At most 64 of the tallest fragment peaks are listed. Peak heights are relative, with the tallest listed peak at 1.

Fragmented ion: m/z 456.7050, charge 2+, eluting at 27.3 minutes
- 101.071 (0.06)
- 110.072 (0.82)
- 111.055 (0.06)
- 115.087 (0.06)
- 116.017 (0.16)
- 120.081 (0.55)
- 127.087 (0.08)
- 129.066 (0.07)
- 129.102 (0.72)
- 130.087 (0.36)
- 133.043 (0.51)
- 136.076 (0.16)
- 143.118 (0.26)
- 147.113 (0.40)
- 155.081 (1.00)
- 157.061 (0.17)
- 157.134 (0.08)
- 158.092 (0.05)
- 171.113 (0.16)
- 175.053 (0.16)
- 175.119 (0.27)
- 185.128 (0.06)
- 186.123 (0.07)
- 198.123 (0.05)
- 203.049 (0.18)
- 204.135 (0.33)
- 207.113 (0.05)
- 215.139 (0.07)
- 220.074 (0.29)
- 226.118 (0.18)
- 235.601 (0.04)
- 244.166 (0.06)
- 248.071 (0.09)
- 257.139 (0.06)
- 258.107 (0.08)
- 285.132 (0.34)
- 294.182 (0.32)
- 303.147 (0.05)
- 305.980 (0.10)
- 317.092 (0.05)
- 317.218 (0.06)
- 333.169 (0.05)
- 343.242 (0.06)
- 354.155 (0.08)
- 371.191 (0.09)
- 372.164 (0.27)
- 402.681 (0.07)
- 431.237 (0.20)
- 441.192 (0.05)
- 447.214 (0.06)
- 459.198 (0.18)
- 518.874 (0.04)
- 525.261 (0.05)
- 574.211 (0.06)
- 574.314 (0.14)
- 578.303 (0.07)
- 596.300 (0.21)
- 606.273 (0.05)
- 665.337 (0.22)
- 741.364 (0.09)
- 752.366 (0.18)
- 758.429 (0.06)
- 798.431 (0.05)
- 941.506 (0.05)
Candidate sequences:
  C[+57.0215]SSFHFK, confident
Calculated monoisotopic mass: 911.3960 Da
Precursor error: -0.6 ppm
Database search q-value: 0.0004
Source protein: Kynurenine 3-monooxygenase (KMO, O15229)
Protein's organism: Homo sapiens
Observed mass: 911.395 Da
Residues the ladder does not order: none
Peak identities:
110.072  imm H
120.081  imm F
129.102  y1-H2O
130.087  y1-NH3
133.043  a1
147.113  y1
220.074  a2
248.071  b2
294.182  y2
317.092  b3-H2O
333.169  y5^2
354.155  int SFH-H2O
372.164  int SFH
431.237  y3
459.198  int SSFH
578.303  y4
665.337  y5
752.366  y6

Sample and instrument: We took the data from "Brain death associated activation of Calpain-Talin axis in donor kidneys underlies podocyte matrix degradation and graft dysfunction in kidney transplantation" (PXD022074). Origin (species): Homo sapiens. Sample details: run type: fraction series; material: kidney cortex biopsy, pooled; fraction: gel slice 13. The digesting enzyme was trypsin. Measured on Q Exactive HF.